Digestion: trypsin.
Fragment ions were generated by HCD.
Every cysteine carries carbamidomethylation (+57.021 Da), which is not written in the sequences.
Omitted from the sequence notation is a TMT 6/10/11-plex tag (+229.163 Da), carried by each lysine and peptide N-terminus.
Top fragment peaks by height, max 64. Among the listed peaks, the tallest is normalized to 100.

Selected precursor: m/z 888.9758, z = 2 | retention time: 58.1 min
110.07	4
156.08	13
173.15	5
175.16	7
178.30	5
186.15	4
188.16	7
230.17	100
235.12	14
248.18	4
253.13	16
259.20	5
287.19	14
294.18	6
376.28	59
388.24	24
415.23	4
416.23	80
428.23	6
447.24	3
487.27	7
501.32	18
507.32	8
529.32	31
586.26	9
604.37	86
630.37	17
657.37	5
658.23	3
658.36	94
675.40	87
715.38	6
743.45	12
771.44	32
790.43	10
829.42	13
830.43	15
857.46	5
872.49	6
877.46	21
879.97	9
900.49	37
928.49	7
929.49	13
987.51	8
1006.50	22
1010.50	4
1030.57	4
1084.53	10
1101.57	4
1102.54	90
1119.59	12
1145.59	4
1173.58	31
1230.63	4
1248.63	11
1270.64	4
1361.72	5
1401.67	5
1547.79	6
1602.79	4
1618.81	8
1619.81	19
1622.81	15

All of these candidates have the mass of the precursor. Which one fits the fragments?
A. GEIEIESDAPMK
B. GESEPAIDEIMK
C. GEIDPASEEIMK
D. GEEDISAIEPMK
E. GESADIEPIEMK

Pick A, GEIEIESDAPMK.

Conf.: high, 99%
Matched peaks:
230.17	intact tag
658.36	b4
1102.54	b8
675.40	y4
604.37	y3
416.23	b2
376.28	y1
900.49	b6
771.44	b5
529.32	b3
1173.58	b9
388.24	a2
1006.50	y7
877.46	y6
501.32	a3
630.37	a4
287.19	b1
743.45	a5
1119.59	y8
1248.63	y9
790.43	y5
1084.53	b8-18
879.97	prec-18(2+)
987.51	b7
507.32	y2
872.49	a6
259.20	a1
1361.72	y10
1401.67	b11
1145.59	a9
1230.63	y9-18
1270.64	b10